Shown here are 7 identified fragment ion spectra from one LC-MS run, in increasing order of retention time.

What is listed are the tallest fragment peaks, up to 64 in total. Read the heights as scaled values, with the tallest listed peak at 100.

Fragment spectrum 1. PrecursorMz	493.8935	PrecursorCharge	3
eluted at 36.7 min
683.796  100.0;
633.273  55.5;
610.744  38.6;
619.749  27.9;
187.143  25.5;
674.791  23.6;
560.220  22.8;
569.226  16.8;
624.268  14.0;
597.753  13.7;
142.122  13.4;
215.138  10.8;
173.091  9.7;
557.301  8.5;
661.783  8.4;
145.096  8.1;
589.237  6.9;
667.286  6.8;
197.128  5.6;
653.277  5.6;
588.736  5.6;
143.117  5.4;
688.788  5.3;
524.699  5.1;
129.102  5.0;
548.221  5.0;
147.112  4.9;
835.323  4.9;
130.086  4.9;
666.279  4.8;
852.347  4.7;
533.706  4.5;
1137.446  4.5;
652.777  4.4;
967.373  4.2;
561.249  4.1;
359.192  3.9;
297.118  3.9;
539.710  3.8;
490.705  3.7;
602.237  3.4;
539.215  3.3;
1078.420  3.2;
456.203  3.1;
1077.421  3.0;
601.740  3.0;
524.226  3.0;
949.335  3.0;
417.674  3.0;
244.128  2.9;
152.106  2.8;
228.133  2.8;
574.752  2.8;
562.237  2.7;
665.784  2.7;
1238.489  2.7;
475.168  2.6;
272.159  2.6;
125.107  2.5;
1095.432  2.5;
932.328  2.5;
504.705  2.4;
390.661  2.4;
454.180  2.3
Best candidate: ITAVQDNLNNPDK and a calcium ion in place of two protons (+37.947 Da), position not fixed by the fragments
ID confidence: probable
Precursor neutral mass: 1478.659 Da
Assigned peaks: 147.11 is y1+, 359.19 is y3+, 967.37 is y8+, 1095.43 is y9+, 548.22 is y9++, 597.75 is y10++, 633.27 is y11++, 683.80 is y12++, 215.14 is b2+, 666.28 is b6+, 129.10 is y1-H2O+, 130.09 is y1-NH3+, 244.13 is y2-H2O+, 456.20 is y4-NH3+, 1077.42 is y9-H2O+, 539.22 is y9-H2O++, 539.71 is y9-NH3++, 589.24 is y10-NH3++, 624.27 is y11-H2O++, 674.79 is y12-H2O++, 197.13 is b2-H2O+, 187.14 is a2+, 145.10 is internal-TA-CO, 173.09 is internal-TA, 228.13 is internal-VQ, 272.16 is internal-TAV, 1078.42 is y9-H2O+ isotope

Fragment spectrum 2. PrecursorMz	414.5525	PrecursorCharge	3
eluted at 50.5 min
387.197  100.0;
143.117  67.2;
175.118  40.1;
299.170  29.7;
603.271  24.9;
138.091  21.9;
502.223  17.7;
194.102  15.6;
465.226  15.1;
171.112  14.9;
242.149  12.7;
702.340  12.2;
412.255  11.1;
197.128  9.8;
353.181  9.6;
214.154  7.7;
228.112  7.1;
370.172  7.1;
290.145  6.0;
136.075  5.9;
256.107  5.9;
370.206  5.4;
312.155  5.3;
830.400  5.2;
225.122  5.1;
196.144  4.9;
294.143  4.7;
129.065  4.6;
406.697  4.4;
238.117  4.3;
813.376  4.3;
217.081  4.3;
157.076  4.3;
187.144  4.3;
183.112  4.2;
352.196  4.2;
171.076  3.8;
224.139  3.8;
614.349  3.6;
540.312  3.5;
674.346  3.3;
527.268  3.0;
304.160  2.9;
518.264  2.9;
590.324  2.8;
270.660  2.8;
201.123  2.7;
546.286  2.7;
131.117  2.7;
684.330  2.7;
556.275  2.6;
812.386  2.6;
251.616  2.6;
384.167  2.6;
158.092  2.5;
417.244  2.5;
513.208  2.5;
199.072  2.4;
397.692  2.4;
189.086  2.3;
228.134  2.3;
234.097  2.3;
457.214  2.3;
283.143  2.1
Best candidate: GIQLQVTDPDR
ID confidence: confident
Modified residues: none
Elemental formula: C52H88N16O19
Intensity explained: 72%
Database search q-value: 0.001
Precursor neutral mass: 1240.636 Da
Residues the ladder does not order: G1-I2
Assigned peaks: 175.12 is y1+, 290.15 is y2+, 387.20 is y3+, 194.10 is y3++, 502.22 is y4+, 251.62 is y4++, 603.27 is y5+, 702.34 is y6+, 830.40 is y7+, 171.11 is b2+, 299.17 is b3+, 412.26 is b4+, 540.31 is b5+, 158.09 is y1-NH3+, 370.17 is y3-NH3+, 684.33 is y6-H2O+, 812.39 is y7-H2O+, 813.38 is y7-NH3+, 406.70 is y7-H2O++, 527.27 is y9-H2O++, 143.12 is a2+, 183.11 is internal-VT-H2O, 189.09 is internal-TD-CO, 199.07 is internal-TD-H2O, 201.12 is internal-VT, 214.15 is internal-IQ-CO, 217.08 is internal-TD, 228.13 is internal-QV, 242.15 is internal-IQ, 370.21 is internal-QLQ

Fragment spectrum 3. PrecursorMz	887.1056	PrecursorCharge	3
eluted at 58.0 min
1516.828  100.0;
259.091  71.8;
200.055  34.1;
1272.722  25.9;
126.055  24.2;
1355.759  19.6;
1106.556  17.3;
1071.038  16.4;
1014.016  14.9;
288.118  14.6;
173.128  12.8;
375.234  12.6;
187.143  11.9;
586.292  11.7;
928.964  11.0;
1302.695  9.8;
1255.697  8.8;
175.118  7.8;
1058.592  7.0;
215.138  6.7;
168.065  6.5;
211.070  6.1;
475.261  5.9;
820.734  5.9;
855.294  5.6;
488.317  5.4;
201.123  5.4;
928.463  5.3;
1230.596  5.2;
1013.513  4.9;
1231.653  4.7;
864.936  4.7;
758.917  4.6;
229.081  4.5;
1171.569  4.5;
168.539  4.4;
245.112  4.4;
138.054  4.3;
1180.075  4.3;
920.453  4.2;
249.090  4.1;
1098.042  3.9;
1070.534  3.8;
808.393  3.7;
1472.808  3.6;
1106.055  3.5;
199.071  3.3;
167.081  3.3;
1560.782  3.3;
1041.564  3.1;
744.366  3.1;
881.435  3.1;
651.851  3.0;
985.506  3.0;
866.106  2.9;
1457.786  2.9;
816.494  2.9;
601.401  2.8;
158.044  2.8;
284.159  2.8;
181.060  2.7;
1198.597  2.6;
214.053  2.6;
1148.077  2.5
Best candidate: SITM(+15.99)ANGIQLQVTDPDRNVDTAQR
ID confidence: probable
Modified residues: oxidation on M4
Elemental formula: C108H183N35O41S
Intensity explained: 14%
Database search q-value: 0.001
Precursor neutral mass: 2658.295 Da
Residues the ladder does not order: S1-I2, T3-M4, G7-I8, Q9-D14, P15-R17, N18-D20, T21-Q23
Assigned peaks: 175.12 is y1+, 475.26 is y4+, 1171.57 is y10+, 586.29 is y10++, 928.46 is y16++, 1013.51 is y18++, 1070.53 is y19++, 1106.06 is y20++, 201.12 is b2+, 928.96 is b17++, 284.16 is b3-H2O+, 920.45 is b17-NH3++, 173.13 is a2+, 881.44 is precursor-NH3+++

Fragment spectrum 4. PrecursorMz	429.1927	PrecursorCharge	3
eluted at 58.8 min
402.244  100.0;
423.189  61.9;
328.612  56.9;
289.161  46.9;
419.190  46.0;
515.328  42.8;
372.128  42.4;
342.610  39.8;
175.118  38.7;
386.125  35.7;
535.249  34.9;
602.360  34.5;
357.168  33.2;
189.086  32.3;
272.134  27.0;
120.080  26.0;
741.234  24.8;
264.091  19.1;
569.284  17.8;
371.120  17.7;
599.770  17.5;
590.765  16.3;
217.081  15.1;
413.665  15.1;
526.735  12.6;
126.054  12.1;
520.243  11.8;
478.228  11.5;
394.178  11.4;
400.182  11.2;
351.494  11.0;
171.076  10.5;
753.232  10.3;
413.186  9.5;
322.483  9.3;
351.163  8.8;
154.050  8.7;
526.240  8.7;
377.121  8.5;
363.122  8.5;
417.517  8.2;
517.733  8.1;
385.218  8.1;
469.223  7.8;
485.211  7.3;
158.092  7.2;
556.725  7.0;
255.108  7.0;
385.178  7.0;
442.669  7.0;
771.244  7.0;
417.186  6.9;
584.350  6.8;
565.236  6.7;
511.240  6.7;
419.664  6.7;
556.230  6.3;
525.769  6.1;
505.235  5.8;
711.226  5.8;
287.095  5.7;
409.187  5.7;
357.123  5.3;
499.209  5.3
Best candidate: SENSVESLLNR, carrying a calcium ion in place of two protons (+37.947 Da) at an undetermined site
ID confidence: probable
Precursor neutral mass: 1284.556 Da
Assigned peaks: 175.12 is y1+, 289.16 is y2+, 402.24 is y3+, 515.33 is y4+, 602.36 is y5+, 385.18 is y6++, 478.23 is y8++, 535.25 is y9++, 357.17 is y9+++, 599.77 is y10++, 400.18 is y10+++, 217.08 is b2+, 771.24 is b7+, 158.09 is y1-NH3+, 272.13 is y2-NH3+, 385.22 is y3-NH3+, 584.35 is y5-H2O+, 469.22 is y8-H2O++, 526.24 is y9-H2O++, 526.74 is y9-NH3++, 590.77 is y10-H2O++, 499.21 is b5-H2O+, 753.23 is b7-H2O+, 189.09 is a2+, 423.19 is precursor-H2O+++

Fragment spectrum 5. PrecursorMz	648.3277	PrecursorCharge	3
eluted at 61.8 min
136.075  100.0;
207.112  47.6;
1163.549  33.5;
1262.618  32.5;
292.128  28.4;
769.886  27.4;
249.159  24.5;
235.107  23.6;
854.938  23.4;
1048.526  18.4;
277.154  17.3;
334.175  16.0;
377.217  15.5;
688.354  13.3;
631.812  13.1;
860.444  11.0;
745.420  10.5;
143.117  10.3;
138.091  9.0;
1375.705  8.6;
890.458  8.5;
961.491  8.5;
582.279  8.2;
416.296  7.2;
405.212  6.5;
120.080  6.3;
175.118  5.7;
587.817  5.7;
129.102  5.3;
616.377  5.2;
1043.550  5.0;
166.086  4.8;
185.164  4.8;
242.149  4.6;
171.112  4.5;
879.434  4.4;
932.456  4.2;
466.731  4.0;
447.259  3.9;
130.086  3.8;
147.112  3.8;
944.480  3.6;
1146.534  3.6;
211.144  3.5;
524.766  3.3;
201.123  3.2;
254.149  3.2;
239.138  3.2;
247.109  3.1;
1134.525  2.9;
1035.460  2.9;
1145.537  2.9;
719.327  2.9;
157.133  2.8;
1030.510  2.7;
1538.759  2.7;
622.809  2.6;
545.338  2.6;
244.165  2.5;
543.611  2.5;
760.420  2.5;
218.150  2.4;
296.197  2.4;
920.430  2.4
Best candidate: YAGIYIVDSTDEAEIRK
ID confidence: confident
Modified residues: none
Elemental formula: C86H135N21O30
Intensity explained: 85%
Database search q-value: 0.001
Precursor neutral mass: 1941.961 Da
Residues the ladder does not order: I15-R16
Assigned peaks: 147.11 is y1+, 416.30 is y3+, 545.34 is y4+, 616.38 is y5+, 745.42 is y6+, 860.44 is y7+, 961.49 is y8+, 1048.53 is y9+, 524.77 is y9++, 1163.55 is y10+, 582.28 is y10++, 1262.62 is y11+, 631.81 is y11++, 1375.71 is y12+, 688.35 is y12++, 1538.76 is y13+, 769.89 is y13++, 854.94 is y15++, 890.46 is y16++, 235.11 is b2+, 292.13 is b3+, 405.21 is b4+, 129.10 is y1-H2O+, 130.09 is y1-NH3+, 1030.51 is y9-H2O+, 1145.54 is y10-H2O+, 622.81 is y11-H2O++, 207.11 is a2+, 377.22 is a4+, 143.12 is internal-GI-CO, 171.11 is internal-GI, 242.15 is internal-AGI, 249.16 is internal-IY-CO, 277.15 is internal-IY, 334.18 is internal-GIY, 447.26 is internal-GIYI, 136.08 is immonium Y, 1146.53 is y10-H2O+ isotope

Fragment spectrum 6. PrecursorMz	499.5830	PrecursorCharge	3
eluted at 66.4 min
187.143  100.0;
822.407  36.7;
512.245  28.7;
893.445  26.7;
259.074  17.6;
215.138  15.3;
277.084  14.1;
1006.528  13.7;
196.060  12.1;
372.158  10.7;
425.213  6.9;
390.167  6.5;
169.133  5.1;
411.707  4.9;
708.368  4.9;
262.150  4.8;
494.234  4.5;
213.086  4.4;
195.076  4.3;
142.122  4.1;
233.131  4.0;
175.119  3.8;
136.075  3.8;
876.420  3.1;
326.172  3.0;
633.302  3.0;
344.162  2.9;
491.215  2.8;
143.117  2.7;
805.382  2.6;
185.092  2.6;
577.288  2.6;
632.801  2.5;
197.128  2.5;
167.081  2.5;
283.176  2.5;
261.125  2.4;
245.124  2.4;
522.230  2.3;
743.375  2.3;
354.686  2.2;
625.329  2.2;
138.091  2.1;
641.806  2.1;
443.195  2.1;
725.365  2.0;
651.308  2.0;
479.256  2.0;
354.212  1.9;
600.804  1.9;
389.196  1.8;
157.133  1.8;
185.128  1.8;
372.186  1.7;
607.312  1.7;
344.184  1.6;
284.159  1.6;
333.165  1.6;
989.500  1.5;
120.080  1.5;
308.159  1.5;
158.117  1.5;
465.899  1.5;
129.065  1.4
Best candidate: TIEM(+15.99)LANT(-18.01)ISYSR
ID confidence: probable
Modified residues: oxidation on M4 and dehydration on T8
Elemental formula: C64H105N17O22S
Intensity explained: 83%
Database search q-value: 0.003
Precursor neutral mass: 1495.727 Da
Residues the ladder does not order: none
Assigned peaks: 175.12 is y1+, 262.15 is y2+, 425.21 is y3+, 512.25 is y4+, 625.33 is y5+, 708.37 is y6+, 354.69 is y6++, 822.41 is y7+, 411.71 is y7++, 893.45 is y8+, 1006.53 is y9+, 577.29 is y10++, 641.81 is y11++, 465.90 is y12+++, 215.14 is b2+, 344.18 is b3+, 491.22 is b4+, 245.12 is y2-NH3+, 494.23 is y4-H2O+, 607.31 is y5-H2O+, 805.38 is y7-NH3+, 876.42 is y8-NH3+, 989.50 is y9-NH3+, 632.80 is y11-H2O++, 197.13 is b2-H2O+, 326.17 is b3-H2O+, 187.14 is a2+, 157.13 is internal-LA-CO, 185.13 is internal-LA, 233.13 is internal-M(+15.99)L-CO, 259.07 is internal-EM(+15.99)-H2O, 261.13 is internal-M(+15.99)L, 277.08 is internal-EM(+15.99), 284.16 is internal-T(-18.01)IS, 372.16 is internal-IEM(+15.99)-H2O, 390.17 is internal-IEM(+15.99), 136.08 is immonium Y, 633.30 is y11-H2O++ isotope

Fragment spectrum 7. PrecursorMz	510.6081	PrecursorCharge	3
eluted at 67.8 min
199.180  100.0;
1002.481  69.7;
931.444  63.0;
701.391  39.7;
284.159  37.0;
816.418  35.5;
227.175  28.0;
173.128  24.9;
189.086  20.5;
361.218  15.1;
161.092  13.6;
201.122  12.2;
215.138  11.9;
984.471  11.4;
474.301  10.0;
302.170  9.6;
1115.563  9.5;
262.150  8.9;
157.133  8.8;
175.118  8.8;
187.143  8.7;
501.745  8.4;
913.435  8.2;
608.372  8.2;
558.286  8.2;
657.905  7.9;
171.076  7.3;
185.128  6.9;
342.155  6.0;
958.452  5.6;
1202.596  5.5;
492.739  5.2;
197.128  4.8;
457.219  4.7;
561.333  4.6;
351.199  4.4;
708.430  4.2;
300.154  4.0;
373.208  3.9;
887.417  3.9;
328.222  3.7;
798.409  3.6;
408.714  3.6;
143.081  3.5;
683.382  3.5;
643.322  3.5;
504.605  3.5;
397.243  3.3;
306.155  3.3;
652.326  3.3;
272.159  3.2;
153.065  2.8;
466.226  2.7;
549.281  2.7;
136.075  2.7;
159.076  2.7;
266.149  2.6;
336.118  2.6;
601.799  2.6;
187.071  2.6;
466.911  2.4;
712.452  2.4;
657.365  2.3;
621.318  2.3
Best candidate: IITSLADDGT(-18.01)SLVSR
ID confidence: probable
Modified residues: dehydration on T10
Elemental formula: C65H112N18O24
Intensity explained: 93%
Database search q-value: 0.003
Precursor neutral mass: 1528.802 Da
Residues the ladder does not order: G9-T10
Assigned peaks: 175.12 is y1+, 262.15 is y2+, 361.22 is y3+, 474.30 is y4+, 561.33 is y5+, 701.39 is y7+, 351.20 is y7++, 816.42 is y8+, 408.71 is y8++, 931.44 is y9+, 466.23 is y9++, 1002.48 is y10+, 501.75 is y10++, 1115.56 is y11+, 558.29 is y11++, 1202.60 is y12+, 601.80 is y12++, 652.33 is y13++, 227.18 is b2+, 328.22 is b3+, 683.38 is y7-H2O+, 798.41 is y8-H2O+, 913.44 is y9-H2O+, 457.22 is y9-H2O++, 984.47 is y10-H2O+, 492.74 is y10-H2O++, 549.28 is y11-H2O++, 643.32 is y13-H2O++, 397.24 is b4-H2O+, 199.18 is a2+, 504.61 is precursor-H2O+++, 143.08 is internal-T(-18.01)S-CO, 153.07 is internal-T(-18.01)S-H2O, 157.13 is internal-LA-CO, 159.08 is internal-AD-CO, 161.09 is internal-TS-CO, 171.08 is internal-T(-18.01)S, 173.13 is internal-SL-CO, 185.13 is internal-LA, 187.07 is internal-AD, 187.14 is internal-IT-CO, 189.09 is internal-TS, 197.13 is internal-IT-H2O, 201.12 is internal-SL, 215.14 is internal-IT, 266.15 is internal-T(-18.01)SL-H2O, 272.16 is internal-SLA, 284.16 is internal-T(-18.01)SL, 300.15 is internal-LAD, 302.17 is internal-ITS, 373.21 is internal-TSLA

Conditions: Source species: Nitrososphaera viennensis EN76. Recorded for this sample: strain: EN76; material: membrane protein complex (ammonia monooxygenase band); treatment: DSSO cross-linking; medium: freshwater medium with ammonium chloride and pyruvate, continuous culture; extract: DDM membrane extract, BN-PAGE band 7. Digestion of the proteins employed trypsin. Acquired on Q Exactive HF with HCD.